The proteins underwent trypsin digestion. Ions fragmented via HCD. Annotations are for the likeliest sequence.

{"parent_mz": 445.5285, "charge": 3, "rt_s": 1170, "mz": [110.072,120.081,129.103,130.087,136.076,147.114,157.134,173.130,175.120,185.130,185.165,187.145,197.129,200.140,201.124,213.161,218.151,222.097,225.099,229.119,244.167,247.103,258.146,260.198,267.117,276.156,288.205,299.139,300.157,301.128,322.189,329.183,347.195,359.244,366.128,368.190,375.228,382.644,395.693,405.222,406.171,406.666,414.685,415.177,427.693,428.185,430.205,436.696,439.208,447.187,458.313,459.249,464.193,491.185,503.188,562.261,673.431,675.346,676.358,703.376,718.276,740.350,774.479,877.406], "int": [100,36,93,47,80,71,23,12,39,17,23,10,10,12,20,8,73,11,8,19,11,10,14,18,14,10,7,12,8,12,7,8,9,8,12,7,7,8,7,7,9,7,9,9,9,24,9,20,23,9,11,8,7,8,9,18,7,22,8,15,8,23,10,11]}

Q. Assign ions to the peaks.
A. 147.114 [y1 +K]; 276.156 [y2 +E]; 375.228 [y3 +V]; 740.350 [y6 +SYD]; 877.406 [y7 +H]; 439.208 [y7++]; 129.103 [y1-H2O]; 130.087 [y1-NH3]; 258.146 [y2-H2O]; 430.205 [y7-H2O++]; 267.117 [a2]; 366.128 [int SYD]; 464.193 [int YYH]; 503.188 [int HSYD]; 110.072 [imm H]; 136.076 [imm Y]

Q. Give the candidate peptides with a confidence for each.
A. MYYHSYDVEK
Posterior probability: 99%

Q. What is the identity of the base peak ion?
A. m/z: 110.072 | Ion: imm H | Description: the immonium ion of histidine

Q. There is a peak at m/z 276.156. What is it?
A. That's y2 at m/z 276.156, in other words the last 2 residues (EK), charge 1+.